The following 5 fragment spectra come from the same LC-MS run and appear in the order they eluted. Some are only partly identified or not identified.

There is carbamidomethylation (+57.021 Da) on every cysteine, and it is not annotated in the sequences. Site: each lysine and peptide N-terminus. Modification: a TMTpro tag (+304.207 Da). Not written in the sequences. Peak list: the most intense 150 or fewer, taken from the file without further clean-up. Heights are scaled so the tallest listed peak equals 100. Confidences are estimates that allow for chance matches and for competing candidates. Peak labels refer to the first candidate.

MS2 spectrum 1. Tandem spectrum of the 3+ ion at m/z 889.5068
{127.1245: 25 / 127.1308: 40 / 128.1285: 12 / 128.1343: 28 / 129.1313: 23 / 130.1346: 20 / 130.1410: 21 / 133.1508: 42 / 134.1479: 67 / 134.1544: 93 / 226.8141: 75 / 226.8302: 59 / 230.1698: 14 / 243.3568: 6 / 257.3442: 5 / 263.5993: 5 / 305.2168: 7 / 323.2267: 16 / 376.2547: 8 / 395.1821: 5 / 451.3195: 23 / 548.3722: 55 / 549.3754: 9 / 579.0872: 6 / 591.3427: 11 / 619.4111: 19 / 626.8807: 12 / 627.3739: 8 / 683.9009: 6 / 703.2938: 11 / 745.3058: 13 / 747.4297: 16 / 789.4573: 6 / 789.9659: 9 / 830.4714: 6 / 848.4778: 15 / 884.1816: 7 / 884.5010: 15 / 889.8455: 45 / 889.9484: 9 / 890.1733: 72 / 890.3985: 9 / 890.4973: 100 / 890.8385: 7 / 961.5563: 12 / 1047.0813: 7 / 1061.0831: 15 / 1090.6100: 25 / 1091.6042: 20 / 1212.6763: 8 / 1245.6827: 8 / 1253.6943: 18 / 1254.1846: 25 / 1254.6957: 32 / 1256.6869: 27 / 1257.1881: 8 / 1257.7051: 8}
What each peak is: nothing assigned
Best hit: none found

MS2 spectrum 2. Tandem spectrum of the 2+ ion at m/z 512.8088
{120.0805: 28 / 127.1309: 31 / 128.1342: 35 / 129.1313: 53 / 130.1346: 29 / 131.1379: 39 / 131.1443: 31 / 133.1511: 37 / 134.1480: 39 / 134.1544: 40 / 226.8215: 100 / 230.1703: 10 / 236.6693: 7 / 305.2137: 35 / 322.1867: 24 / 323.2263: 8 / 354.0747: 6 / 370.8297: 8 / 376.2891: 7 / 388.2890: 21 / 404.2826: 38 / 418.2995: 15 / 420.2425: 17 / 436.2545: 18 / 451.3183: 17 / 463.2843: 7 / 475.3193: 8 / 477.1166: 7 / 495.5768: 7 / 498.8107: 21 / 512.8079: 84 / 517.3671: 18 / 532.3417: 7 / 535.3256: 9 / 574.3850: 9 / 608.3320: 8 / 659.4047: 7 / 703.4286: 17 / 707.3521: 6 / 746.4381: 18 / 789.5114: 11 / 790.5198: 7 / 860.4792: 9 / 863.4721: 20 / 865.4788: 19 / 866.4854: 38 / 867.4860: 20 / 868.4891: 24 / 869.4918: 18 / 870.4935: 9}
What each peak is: nothing assigned
Best hit: unknown

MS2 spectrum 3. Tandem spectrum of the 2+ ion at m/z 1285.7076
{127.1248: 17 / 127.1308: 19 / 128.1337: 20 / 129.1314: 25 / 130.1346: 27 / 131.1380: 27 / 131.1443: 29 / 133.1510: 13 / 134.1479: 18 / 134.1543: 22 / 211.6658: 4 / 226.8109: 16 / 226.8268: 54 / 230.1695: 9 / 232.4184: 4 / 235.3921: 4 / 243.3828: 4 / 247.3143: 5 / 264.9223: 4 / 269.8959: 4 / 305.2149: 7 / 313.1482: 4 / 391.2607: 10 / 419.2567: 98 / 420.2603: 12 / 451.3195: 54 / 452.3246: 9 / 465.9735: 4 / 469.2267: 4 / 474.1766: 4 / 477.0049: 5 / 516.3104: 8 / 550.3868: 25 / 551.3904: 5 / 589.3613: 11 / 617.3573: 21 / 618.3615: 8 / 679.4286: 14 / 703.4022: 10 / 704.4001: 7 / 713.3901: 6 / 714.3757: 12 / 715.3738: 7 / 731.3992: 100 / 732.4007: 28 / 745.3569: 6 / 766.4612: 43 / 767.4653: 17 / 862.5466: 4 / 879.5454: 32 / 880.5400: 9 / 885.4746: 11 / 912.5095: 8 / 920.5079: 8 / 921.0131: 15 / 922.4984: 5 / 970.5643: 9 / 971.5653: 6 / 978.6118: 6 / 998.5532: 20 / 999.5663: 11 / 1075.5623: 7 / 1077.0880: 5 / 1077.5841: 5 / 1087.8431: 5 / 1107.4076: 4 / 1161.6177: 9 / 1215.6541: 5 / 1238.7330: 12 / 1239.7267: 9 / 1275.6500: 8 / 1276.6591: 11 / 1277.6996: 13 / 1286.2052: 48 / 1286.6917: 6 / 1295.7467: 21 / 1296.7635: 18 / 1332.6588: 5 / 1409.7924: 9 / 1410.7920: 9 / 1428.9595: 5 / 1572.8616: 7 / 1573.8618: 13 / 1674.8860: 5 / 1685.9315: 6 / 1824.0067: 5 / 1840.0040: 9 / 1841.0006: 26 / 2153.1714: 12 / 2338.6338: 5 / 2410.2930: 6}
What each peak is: [(127.1248, "reporter ion"), (127.1308, "reporter ion"), (128.1337, "reporter ion"), (129.1314, "reporter ion"), (130.1346, "reporter ion"), (131.1380, "reporter ion"), (131.1443, "reporter ion"), (133.1510, "reporter ion"), (134.1479, "reporter ion"), (134.1543, "reporter ion"), (305.2149, "intact tag"), (313.1482, "PTN internal"), (391.2607, "a1"), (419.2567, "b1"), (420.2603, "b1 13C"), (451.3195, "y1"), (452.3246, "y1 13C"), (516.3104, "b2"), (550.3868, "y2"), (551.3904, "y2 13C"), (589.3613, "a3"), (617.3573, "b3"), (618.3615, "b3 13C"), (679.4286, "y3"), (703.4022, "a4"), (704.4001, "a4 13C"), (713.3901, "b4-H2O"), (714.3757, "b4-NH3"), (715.3738, "b4-NH3 13C"), (731.3992, "b4"), (732.4007, "b4 13C"), (766.4612, "y4"), (767.4653, "y4 13C"), (879.5454, "y5"), (885.4746, "b6"), (920.5079, "y14++"), (921.0131, "y14++ 13C"), (970.5643, "a7"), (971.5653, "a7 13C"), (978.6118, "y6"), (998.5532, "b7"), (1161.6177, "b8"), (1238.7330, "y8"), (1239.7267, "y8 13C"), (1275.6500, "b9"), (1276.6591, "b9 13C"), (1295.7467, "y9"), (1409.7924, "y10"), (1410.7920, "y10 13C"), (1572.8616, "y11"), (1573.8618, "y11 13C"), (1685.9315, "y12"), (1840.0040, "y14")]
Best hit: NPTNPGLYNGPYVISEVK
Reliability: confident
Intensity explained: 73% | Residues whose order the peaks leave open: P5-G6, P11-Y12

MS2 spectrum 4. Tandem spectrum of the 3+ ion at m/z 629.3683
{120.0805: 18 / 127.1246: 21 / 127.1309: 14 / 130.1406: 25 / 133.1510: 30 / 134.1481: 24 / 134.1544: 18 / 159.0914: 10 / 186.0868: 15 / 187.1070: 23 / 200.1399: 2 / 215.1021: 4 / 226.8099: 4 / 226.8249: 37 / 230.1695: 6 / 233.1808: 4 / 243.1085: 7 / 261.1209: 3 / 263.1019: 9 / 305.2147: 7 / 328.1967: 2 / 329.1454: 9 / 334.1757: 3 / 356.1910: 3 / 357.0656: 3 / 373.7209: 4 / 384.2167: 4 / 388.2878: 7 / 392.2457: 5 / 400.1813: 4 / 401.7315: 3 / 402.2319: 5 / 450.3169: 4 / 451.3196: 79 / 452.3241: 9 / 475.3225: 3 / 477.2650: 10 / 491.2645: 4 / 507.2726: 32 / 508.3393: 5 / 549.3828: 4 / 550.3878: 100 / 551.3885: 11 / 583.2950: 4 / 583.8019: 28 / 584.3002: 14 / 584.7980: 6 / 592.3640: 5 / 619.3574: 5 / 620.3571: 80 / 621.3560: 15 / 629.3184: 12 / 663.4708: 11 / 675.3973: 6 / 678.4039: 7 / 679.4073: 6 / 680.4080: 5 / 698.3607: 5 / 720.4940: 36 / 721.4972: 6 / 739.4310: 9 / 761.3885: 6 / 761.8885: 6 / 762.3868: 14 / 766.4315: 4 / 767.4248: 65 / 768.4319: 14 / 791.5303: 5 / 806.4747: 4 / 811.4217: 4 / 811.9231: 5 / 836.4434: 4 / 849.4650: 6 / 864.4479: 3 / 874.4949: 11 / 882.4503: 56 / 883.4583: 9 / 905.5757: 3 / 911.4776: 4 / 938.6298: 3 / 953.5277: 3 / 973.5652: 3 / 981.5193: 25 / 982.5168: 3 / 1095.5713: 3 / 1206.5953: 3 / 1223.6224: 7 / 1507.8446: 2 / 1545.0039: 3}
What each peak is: nothing assigned
Best hit: unassigned

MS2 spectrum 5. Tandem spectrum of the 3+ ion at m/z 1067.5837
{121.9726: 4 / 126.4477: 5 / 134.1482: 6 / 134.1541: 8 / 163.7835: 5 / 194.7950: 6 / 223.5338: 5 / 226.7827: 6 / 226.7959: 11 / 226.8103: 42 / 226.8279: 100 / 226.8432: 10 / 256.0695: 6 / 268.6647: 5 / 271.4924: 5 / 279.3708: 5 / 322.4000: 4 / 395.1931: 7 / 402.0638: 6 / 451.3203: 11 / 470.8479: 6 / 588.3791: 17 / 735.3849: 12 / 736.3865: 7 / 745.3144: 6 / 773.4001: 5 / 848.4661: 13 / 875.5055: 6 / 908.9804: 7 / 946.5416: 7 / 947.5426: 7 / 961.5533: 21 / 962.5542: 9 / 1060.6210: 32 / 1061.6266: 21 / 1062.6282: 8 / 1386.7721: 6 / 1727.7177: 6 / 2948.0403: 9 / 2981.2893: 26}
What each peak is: nothing assigned
Best hit: none found

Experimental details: Species of origin: Bdellovibrio bacteriovorus HD100. Conditions of this sample: strain: HD100 and K-12 MG1655; material: cell pellet; genotype: wild type; medium: Ca/HEPES buffer. Proteins were proteolysed with trypsin. Run on Orbitrap Fusion Lumos.